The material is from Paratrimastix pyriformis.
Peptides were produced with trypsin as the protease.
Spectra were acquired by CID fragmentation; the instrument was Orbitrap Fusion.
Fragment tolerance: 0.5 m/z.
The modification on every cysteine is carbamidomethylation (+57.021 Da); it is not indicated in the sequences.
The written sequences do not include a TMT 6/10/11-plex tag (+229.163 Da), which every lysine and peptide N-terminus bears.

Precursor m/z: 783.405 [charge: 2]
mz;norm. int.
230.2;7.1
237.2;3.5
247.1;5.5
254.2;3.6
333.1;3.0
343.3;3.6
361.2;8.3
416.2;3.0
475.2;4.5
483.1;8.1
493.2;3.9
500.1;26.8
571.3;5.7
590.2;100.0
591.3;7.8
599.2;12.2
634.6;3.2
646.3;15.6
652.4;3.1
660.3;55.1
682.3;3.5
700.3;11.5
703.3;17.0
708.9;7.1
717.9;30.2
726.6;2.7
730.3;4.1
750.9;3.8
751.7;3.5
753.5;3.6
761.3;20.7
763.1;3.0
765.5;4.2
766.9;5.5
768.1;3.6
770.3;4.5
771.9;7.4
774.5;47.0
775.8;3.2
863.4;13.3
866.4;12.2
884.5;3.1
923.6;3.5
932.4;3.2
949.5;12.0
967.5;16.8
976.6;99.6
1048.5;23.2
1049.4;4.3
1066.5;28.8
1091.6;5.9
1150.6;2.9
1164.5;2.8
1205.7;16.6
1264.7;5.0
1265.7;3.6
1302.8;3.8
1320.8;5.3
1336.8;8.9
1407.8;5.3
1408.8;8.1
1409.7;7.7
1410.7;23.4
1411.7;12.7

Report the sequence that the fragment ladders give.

For precursor m/z 783.405 and charge 2+: neutral mass 1564.795 Da.

y ladder from the C-terminus, baseline water + proton = 19.018:
y2 247.1: +228.1 = a gap that fits D + L/I, or E + V, or M + P, or N + N (order open)
y4 500.1: +253.0 = a gap that fits P + R (order open)
y5 599.2: +99.1 = V
y6 700.3: +101.1 = T
y7 863.4: +163.1 = Y
y8 976.6: +113.2 = L/I
y9 1091.6: +115.0 = D
y10 1205.7: +114.1 = N
Beyond the last y ion, up to the whole peptide (MH+): 360.1 = M with the terminal +229.16

The b-ion series, read from the N-terminus, with a start of 1.007 (one proton):
b1 361.2: +360.2 = M with the terminal +229.16
b2 475.2: +114.0 = N
b3 590.2: +115.0 = D
b4 703.3: +113.1 = L/I
b5 866.4: +163.1 = Y
b6 967.5: +101.1 = T
b7 1066.5: +99.0 = V

Putting the steps together: MNDLYTV[gap 253.0][gap 228.1]. This is not a full sequence. Leu and Ile weigh the same, so both are written L.

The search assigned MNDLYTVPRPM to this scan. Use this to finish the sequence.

PR weighs 253.154, for the gap of 253.0.
PM weighs 228.093, for the gap of 228.1.
Total: 1564.794 Da calculated, 1564.795 Da from the precursor.

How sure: 99%
Matched peaks: y2 = 247.1, a1 = 333.1, b1 = 361.2, b2 = 475.2, y4-NH3 = 483.1, y4 = 500.1, b3 = 590.2, b3 iso1 = 591.3, y5 = 599.2, b9++ = 660.3, y6-H2O = 682.3, y6 = 700.3, b4 = 703.3, precursor-H2O++ = 774.5, y7 = 863.4, b5 = 866.4, b6-H2O = 949.5, b6 = 967.5, y8 = 976.6, b7-H2O = 1048.5, b7 = 1066.5, y9 = 1091.6, y10 = 1205.7